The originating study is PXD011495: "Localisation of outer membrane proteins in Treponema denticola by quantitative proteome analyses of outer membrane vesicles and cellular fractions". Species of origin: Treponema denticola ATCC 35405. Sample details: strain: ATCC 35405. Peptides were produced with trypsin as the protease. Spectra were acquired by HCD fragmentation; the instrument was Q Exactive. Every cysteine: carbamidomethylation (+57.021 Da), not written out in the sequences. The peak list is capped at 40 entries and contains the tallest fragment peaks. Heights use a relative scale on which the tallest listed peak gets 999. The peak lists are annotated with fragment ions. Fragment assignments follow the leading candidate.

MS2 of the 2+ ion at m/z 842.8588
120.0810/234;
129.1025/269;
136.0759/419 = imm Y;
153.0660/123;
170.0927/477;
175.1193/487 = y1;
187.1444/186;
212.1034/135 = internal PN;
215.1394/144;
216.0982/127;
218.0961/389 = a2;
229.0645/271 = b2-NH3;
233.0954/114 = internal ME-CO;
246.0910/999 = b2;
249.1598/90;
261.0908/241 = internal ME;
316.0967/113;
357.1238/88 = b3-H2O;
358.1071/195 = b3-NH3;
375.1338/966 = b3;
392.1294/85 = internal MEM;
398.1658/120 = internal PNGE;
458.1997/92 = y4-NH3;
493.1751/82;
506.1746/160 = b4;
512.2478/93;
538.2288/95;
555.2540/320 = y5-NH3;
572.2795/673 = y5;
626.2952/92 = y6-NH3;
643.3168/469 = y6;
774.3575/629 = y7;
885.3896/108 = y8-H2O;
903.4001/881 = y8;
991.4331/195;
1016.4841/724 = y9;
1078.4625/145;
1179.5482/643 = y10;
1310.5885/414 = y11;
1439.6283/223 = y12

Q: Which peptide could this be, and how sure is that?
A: NMEMYIEMAPNGER - confident